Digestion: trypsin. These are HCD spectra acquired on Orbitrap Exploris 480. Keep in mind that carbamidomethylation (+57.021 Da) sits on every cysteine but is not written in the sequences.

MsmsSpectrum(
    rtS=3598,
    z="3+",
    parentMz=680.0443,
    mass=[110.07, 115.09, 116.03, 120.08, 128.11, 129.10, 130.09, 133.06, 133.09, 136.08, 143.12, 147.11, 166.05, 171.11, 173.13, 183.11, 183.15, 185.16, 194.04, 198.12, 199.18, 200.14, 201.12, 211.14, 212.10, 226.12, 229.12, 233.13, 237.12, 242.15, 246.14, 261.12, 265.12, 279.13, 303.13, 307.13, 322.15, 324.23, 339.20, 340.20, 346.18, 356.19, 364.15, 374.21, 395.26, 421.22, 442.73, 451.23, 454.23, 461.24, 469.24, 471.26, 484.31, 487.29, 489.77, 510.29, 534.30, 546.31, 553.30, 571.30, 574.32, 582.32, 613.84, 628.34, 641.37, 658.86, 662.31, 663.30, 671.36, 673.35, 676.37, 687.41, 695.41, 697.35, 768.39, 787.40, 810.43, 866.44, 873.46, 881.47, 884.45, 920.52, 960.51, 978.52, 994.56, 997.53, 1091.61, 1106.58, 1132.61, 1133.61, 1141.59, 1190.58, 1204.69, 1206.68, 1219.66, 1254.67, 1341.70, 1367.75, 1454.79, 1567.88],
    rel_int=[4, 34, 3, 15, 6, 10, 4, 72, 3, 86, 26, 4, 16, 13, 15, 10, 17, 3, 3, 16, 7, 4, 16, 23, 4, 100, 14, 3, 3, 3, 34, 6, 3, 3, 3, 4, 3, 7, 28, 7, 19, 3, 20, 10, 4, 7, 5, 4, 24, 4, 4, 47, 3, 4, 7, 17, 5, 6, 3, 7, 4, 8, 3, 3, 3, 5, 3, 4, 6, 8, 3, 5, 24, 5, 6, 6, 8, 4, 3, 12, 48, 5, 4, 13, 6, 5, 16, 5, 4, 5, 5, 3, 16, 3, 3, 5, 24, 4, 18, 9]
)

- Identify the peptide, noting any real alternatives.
  VTYPIIADPNKEIIPQLN - almost certain

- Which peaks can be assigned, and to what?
  133.06 -> y1+ +N, 246.14 -> y2+ +L, 374.21 -> y3+ +Q, 471.26 -> y4+ +P, 676.37 -> y12++, 201.12 -> b2+ +VT, 461.24 -> b4+ +YP, 574.32 -> b5+ +I, 687.41 -> b6+ +I, 873.46 -> b8+ +AD, 1341.70 -> b12+, 671.36 -> b12++, 1454.79 -> b13+ +I, 1567.88 -> b14+ +I, 116.03 -> y1-NH3+, 229.12 -> y2-NH3+, 356.19 -> y3-H2O+, 454.23 -> y4-NH3+, 183.11 -> b2-H2O+, 346.18 -> b3-H2O+, 173.13 -> a2+, 324.23 -> int PII, 339.20 -> int IPQ, 340.20 -> int PNK, 395.26 -> int PIIA, 469.24 -> int PNKE, 484.31 -> int KEII, 487.29 -> int YPII, 510.29 -> int PIIAD, 582.32 -> int PNKEI, 695.41 -> int PNKEII, 136.08 -> imm. Y

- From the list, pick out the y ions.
  y1, y2, y3, y4 and y12.